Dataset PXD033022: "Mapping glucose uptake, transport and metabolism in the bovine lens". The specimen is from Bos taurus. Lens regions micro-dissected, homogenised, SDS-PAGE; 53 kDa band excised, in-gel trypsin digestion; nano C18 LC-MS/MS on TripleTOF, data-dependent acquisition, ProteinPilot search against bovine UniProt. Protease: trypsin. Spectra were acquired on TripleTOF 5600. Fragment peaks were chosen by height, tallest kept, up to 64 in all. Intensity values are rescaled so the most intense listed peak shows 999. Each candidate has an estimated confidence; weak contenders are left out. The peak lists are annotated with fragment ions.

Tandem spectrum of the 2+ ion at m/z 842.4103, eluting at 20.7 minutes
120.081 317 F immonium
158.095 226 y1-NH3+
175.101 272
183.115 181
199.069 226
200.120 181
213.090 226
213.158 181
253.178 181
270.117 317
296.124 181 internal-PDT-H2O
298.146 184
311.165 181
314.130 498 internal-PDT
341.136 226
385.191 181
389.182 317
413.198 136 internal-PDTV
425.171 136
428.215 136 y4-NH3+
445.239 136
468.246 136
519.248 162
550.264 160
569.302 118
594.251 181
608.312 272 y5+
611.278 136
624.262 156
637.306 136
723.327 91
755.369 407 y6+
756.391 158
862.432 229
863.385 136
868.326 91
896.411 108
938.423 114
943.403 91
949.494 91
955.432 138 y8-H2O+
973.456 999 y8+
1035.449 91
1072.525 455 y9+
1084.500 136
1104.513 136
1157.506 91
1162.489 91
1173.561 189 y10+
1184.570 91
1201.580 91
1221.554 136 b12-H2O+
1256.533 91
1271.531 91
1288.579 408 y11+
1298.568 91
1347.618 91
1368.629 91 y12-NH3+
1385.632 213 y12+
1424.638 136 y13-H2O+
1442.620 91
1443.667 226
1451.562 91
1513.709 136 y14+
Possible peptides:
  VAAGPDTVMSFYNGVR, probability 99%
Mods: none | Chemical formula: C74H114N20O23S | Share of listed intensity explained: 42%